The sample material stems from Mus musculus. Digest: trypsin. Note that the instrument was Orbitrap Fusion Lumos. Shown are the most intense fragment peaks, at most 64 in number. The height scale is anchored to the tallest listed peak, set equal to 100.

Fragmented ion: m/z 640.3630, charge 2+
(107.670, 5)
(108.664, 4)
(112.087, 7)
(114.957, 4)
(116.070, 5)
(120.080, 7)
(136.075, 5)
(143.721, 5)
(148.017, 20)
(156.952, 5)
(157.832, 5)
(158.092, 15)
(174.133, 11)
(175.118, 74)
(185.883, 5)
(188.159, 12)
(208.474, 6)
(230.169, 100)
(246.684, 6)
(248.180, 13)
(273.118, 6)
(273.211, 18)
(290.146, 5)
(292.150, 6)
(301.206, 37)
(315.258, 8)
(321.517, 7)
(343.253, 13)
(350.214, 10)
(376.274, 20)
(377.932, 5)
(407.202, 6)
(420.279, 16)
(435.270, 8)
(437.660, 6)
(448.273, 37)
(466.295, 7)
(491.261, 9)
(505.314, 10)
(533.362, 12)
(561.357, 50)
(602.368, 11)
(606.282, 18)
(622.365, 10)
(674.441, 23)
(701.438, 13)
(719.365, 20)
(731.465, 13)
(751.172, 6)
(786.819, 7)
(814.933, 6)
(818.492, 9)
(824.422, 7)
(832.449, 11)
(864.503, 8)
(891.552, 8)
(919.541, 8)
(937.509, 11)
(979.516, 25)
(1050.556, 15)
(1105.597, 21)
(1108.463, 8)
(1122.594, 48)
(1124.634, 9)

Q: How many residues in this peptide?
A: 10 residues.

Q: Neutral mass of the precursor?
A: The value is 1278.711 Da, the product of (m/z − 1.00728) and 2.

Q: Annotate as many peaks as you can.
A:
ion	m/z
immonium R-NH3	112.087
immonium F	120.080
y_1-NH3	158.092
y_1	175.118
cleaved tag	230.169
y_2-NH3	273.118
a_1	273.211
y_2	290.146
b_1	301.206
a_2	420.279
b_2	448.273
a_3	533.362
b_3	561.357
y_6	606.282
b_4	674.441
y_7	719.365
b_5	731.465
b_6	818.492
y_8	832.449
a_7	891.552
b_7	919.541
y_9	979.516
b_9	1105.597

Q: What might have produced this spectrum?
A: [TMT6plex]-AFLLGSTADR (high, 99%)

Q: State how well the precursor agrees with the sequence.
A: Computed m/z 640.3640, giving -1.6 ppm error.

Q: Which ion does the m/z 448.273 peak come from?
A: The ion observed at m/z 448.273 is b_2. It represents the first 2 residues (AF), charge 1+.